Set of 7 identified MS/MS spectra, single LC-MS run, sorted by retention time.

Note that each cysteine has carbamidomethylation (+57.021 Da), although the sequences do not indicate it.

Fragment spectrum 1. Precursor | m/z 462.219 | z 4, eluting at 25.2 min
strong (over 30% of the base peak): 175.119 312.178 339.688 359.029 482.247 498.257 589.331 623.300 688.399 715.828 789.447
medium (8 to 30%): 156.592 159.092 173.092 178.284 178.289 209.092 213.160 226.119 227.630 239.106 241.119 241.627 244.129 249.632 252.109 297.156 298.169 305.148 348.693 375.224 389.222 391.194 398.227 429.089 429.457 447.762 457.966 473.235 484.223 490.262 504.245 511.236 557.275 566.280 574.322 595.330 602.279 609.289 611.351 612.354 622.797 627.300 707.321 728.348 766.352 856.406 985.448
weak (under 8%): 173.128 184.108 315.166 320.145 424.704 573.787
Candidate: DKATGEMKEQTEWHR (0.99)
Explained intensity: 48%
Cleavages seen: 13 of 14
Protein's organism: Escherichia coli
Observed mass: 1844.847 Da
Peaks accounted for: 175.119 [y(1)] | 312.178 [y(2)] | 156.592 [y(2)^2+] | 498.257 [y(3)] | 249.632 [y(3)^2+] | 627.300 [y(4)] | 728.348 [y(5)] | 856.406 [y(6)] | 985.448 [y(7)] | 557.275 [y(8)^2+] | 622.797 [y(9)^2+] | 715.828 [y(11)^2+] | 766.352 [y(12)^2+] | 511.236 [y(12)^3+] | 244.129 [b(2)] | 315.166 [b(3)] | 473.235 [b(5)] | 602.279 [b(6)] | 241.119 [y(3)-NH3^2+] | 609.289 [y(4)-H2O] | 305.148 [y(4)-H2O^2+] | 484.223 [y(7)-H2O^2+] | 707.321 [y(11)-NH3^2+] | 226.119 [b(2)-H2O] | 297.156 [b(3)-H2O] | 457.966 [precursor-NH3^4+] | 173.092 [internal AT] | 159.092 [Imm-W]

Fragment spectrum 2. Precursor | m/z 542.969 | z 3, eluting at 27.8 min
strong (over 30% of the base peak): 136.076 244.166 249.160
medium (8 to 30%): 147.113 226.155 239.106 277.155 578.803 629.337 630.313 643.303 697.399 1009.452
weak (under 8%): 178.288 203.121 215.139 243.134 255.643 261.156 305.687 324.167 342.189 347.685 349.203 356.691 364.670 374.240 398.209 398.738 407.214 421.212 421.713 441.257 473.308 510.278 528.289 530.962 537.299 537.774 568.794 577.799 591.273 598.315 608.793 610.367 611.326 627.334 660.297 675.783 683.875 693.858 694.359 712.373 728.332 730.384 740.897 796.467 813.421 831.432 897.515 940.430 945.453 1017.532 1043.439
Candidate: RANVSTTTVSHVINK (0.99)
Explained intensity: 34%
Cleavages seen: 12 of 14
Protein's organism: Escherichia coli
Observed mass: 1625.885 Da
Peaks accounted for: 147.113 [y(1)] | 261.156 [y(2)] | 374.240 [y(3)] | 473.308 [y(4)] | 610.367 [y(5)] | 305.687 [y(5)^2+] | 697.399 [y(6)] | 349.203 [y(6)^2+] | 796.467 [y(7)] | 398.738 [y(7)^2+] | 897.515 [y(8)] | 342.189 [b(3)] | 441.257 [b(4)] | 528.289 [b(5)] | 629.337 [b(6)] | 730.384 [b(7)] | 831.432 [b(8)] | 1017.532 [b(10)] | 577.799 [b(11)^2+] | 627.334 [b(12)^2+] | 683.875 [b(13)^2+] | 740.897 [b(14)^2+] | 510.278 [b(5)-H2O] | 255.643 [b(5)-H2O^2+] | 611.326 [b(6)-H2O] | 712.373 [b(7)-H2O] | 356.691 [b(7)-H2O^2+] | 813.421 [b(8)-H2O] | 407.214 [b(8)-H2O^2+] | 568.794 [b(11)-H2O^2+] | 324.167 [internal VSH]

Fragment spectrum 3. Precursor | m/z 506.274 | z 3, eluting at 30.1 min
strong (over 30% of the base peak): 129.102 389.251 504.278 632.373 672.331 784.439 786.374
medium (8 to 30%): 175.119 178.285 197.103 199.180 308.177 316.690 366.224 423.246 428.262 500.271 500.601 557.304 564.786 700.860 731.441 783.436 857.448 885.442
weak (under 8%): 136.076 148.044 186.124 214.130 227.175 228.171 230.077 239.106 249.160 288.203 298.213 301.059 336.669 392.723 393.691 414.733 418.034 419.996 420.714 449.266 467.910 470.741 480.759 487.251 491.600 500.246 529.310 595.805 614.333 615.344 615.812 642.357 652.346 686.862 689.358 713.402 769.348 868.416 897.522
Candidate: GRLTEDNVKDTLR (0.99)
Explained intensity: 75%
Cleavages seen: 11 of 12
Protein's organism: Escherichia coli
Observed mass: 1515.800 Da
Peaks accounted for: 175.119 [y(1)] | 288.203 [y(2)] | 389.251 [y(3)] | 504.278 [y(4)] | 632.373 [y(5)] | 316.690 [y(5)^2+] | 731.441 [y(6)] | 366.224 [y(6)^2+] | 423.246 [y(7)^2+] | 480.759 [y(8)^2+] | 595.805 [y(10)^2+] | 652.346 [y(11)^2+] | 214.130 [b(2)] | 428.262 [b(4)] | 557.304 [b(5)] | 672.331 [b(6)] | 336.669 [b(6)^2+] | 786.374 [b(7)] | 393.691 [b(7)^2+] | 885.442 [b(8)] | 564.786 [b(10)^2+] | 186.124 [y(3)-H2O^2+] | 487.251 [y(4)-NH3] | 615.344 [y(5)-NH3] | 308.177 [y(5)-NH3^2+] | 414.733 [y(7)-NH3^2+] | 197.103 [b(2)-NH3] | 769.348 [b(7)-NH3] | 868.416 [b(8)-NH3] | 529.310 [a(5)] | 857.448 [a(8)] | 500.271 [precursor-H2O^3+] | 500.601 [precursor-NH3^3+] | 228.171 [internal VK] | 230.077 [internal DN]

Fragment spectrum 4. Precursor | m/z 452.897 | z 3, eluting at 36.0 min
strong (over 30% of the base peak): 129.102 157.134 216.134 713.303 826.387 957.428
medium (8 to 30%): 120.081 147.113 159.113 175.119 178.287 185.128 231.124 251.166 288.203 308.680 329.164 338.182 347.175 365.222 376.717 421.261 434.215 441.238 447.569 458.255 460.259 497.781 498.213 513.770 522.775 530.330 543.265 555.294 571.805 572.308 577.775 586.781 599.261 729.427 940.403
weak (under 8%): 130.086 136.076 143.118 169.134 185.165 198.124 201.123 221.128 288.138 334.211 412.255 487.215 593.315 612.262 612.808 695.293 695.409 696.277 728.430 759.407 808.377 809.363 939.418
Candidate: AISKMLNTCYR (0.99)
Explained intensity: 52%
Cleavages seen: 9 of 10
Protein's organism: Escherichia coli
Observed mass: 1355.669 Da
Peaks accounted for: 175.119 [y(1)] | 338.182 [y(2)] | 498.213 [y(3)] | 599.261 [y(4)] | 713.303 [y(5)] | 826.387 [y(6)] | 957.428 [y(7)] | 543.265 [y(8)^2+] | 586.781 [y(9)^2+] | 185.128 [b(2)] | 695.293 [y(5)-H2O] | 696.277 [y(5)-NH3] | 808.377 [y(6)-H2O] | 809.363 [y(6)-NH3] | 939.418 [y(7)-H2O] | 940.403 [y(7)-NH3] | 577.775 [y(9)-H2O^2+] | 157.134 [a(2)] | 198.124 [internal SK-H2O] | 201.123 [internal IS] | 216.134 [internal SK] | 329.164 [internal SKM-H2O] | 347.175 [internal SKM] | 460.259 [internal ISKM] | 136.076 [Imm-Y]

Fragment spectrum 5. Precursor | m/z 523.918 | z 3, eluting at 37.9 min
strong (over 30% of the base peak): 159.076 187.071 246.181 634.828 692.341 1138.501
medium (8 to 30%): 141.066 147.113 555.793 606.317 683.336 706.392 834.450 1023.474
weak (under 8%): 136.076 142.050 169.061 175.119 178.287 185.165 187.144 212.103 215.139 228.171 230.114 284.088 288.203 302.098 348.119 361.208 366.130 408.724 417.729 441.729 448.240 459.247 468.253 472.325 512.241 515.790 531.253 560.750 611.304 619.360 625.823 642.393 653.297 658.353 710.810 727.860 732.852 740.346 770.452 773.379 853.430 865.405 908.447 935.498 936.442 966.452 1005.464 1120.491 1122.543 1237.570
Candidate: DADGTTRLEYSDVK (0.99)
Explained intensity: 67%
Cleavages seen: 12 of 13
Protein's organism: Escherichia coli
Observed mass: 1568.732 Da
Peaks accounted for: 147.113 [y(1)] | 246.181 [y(2)] | 361.208 [y(3)] | 448.240 [y(4)] | 611.304 [y(5)] | 740.346 [y(6)] | 853.430 [y(7)] | 555.793 [y(9)^2+] | 606.317 [y(10)^2+] | 634.828 [y(11)^2+] | 692.341 [y(12)^2+] | 727.860 [y(13)^2+] | 187.071 [b(2)] | 302.098 [b(3)] | 228.171 [y(2)-H2O] | 625.823 [y(11)-H2O^2+] | 683.336 [y(12)-H2O^2+] | 169.061 [b(2)-H2O] | 284.088 [b(3)-H2O] | 159.076 [a(2)] | 348.119 [internal YSD-H2O] | 366.130 [internal YSD] | 136.076 [Imm-Y]

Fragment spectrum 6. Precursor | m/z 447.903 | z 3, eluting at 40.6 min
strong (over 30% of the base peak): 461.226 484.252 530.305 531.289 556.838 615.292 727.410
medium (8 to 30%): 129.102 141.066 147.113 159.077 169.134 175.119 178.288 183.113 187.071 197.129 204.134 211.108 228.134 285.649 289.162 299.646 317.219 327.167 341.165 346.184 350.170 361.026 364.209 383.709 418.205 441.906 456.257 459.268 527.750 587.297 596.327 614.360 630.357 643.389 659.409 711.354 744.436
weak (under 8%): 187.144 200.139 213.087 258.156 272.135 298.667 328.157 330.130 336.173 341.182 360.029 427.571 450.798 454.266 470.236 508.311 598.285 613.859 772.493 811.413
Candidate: RTPEMPVLENR (0.99)
Explained intensity: 38%
Cleavages seen: 8 of 10
Observed mass: 1340.687 Da
Peaks accounted for: 175.119 [y(1)] | 289.162 [y(2)] | 418.205 [y(3)] | 531.289 [y(4)] | 630.357 [y(5)] | 727.410 [y(6)] | 364.209 [y(6)^2+] | 258.156 [b(2)] | 484.252 [b(4)] | 615.292 [b(5)] | 811.413 [b(7)] | 272.135 [y(2)-NH3] | 456.257 [a(4)] | 587.297 [a(5)]

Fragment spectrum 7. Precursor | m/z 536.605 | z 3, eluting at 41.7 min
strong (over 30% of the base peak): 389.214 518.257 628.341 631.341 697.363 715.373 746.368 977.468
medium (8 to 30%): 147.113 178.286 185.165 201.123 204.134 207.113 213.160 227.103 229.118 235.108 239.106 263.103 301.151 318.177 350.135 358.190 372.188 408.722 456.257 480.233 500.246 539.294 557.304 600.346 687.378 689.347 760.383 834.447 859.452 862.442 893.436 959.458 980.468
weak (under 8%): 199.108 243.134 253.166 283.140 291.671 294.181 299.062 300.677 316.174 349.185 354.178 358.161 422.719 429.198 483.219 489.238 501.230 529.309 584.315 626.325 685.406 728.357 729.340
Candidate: LRGETASFDIEANGK (0.99)
Explained intensity: 84%
Cleavages seen: 11 of 14
Protein's organism: Escherichia coli
Observed mass: 1606.793 Da
Peaks accounted for: 147.113 [y(1)] | 204.134 [y(2)] | 318.177 [y(3)] | 389.214 [y(4)] | 518.257 [y(5)] | 631.341 [y(6)] | 316.174 [y(6)^2+] | 746.368 [y(7)] | 893.436 [y(8)] | 980.468 [y(9)] | 456.257 [b(4)] | 557.304 [b(5)] | 628.341 [b(6)] | 715.373 [b(7)] | 358.190 [b(7)^2+] | 862.442 [b(8)] | 977.468 [b(9)] | 489.238 [b(9)^2+] | 301.151 [y(3)-NH3] | 372.188 [y(4)-NH3] | 500.246 [y(5)-H2O] | 501.230 [y(5)-NH3] | 728.357 [y(7)-H2O] | 729.340 [y(7)-NH3] | 253.166 [b(2)-NH3] | 539.294 [b(5)-H2O] | 697.363 [b(7)-H2O] | 349.185 [b(7)-H2O^2+] | 422.719 [b(8)-H2O^2+] | 959.458 [b(9)-H2O] | 480.233 [b(9)-H2O^2+] | 529.309 [a(5)] | 600.346 [a(6)] | 687.378 [a(7)] | 834.447 [a(8)] | 201.123 [internal DI-CO] | 207.113 [internal SF-CO] | 229.118 [internal DI] | 235.108 [internal SF] | 243.134 [internal IE] | 263.103 [internal FD] | 350.135 [internal SFD] | 358.161 [internal DIE] | 429.198 [internal DIEA]

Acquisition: The analysed material came from Escherichia coli. The study develops and validates false-discovery-rate estimation for protein-protein interactions identified by crosslinking mass spectrometry in E. coli. In this dataset, complexes affinity-purified from E. coli K12 strains with endogenously SPA-tagged RpoB, NusG or YacL were crosslinked with the photoactivatable crosslinker sulfo-SDA. Crosslinked peptides were separated by size exclusion and acquired per fraction in duplicate injections to map the binding site of YacL on RNA polymerase. Experimental condition: run type: fraction series; strain: K12; material: affinity pull-down eluate from cell lysate; genotype: SPA-tagged rpoB; treatment: anti-FLAG pull-down, bait RpoB; extract: sulfo-SDA crosslinked tryptic peptides, peptide size exclusion fraction; fraction: SEC fraction 11. Peptides were produced with trypsin as the protease. Note that the instrument was Orbitrap Fusion Lumos.